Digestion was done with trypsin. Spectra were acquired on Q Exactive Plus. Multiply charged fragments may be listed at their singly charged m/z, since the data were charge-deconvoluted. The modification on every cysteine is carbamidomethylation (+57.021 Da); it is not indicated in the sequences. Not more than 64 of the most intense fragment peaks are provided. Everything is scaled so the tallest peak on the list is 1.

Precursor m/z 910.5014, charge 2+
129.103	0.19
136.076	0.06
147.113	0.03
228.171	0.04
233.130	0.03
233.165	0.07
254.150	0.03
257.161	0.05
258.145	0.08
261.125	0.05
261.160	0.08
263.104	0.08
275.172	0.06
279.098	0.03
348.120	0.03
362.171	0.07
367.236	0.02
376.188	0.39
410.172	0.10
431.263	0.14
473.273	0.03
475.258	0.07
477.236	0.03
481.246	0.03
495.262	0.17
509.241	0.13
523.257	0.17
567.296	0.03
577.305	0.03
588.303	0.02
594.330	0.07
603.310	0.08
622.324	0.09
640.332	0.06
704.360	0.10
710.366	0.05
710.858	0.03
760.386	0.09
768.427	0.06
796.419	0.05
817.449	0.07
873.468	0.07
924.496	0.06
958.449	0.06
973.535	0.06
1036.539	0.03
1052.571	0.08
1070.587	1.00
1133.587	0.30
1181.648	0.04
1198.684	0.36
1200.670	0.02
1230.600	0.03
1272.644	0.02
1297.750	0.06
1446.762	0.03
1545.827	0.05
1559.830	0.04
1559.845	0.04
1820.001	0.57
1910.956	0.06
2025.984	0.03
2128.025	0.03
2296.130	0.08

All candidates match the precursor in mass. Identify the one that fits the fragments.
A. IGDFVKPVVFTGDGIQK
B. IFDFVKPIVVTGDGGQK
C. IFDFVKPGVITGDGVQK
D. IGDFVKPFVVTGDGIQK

Chosen: C (IFDFVKPGVITGDGVQK). A count of matched b and y ions gives 3 for A, 12 for B, 17 for C and 4 for D.

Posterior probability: 99%
Labelled peaks: y(11) (1070.587); precursor (1820.001); b(3) (376.188); y(12) (1198.684); y(1)-H2O (129.103); b(4) (523.257); a(4) (495.262); y(4) (431.263); FDFV internal (509.241); y(7) (704.360); FDF internal (410.172); b(5) (622.324); y(11)-H2O (1052.571); b(2) (261.160); y(6) (603.310); y(2)-NH3 (258.145); FD internal (263.104); y(8) (817.449); DFV internal (362.171); a(2) (233.165); a(5) (594.330); y(10) (973.535); y(2) (275.172); y(13) (1297.750); b(15) (1545.827); y(2)-H2O (257.161); y(15) (1559.845); y(12)-NH3 (1181.648); VK internal (228.171); y(1) (147.113); PGV internal (254.150); b(14) (1446.762); PGVI internal (367.236); b(11)-NH3 (1200.670)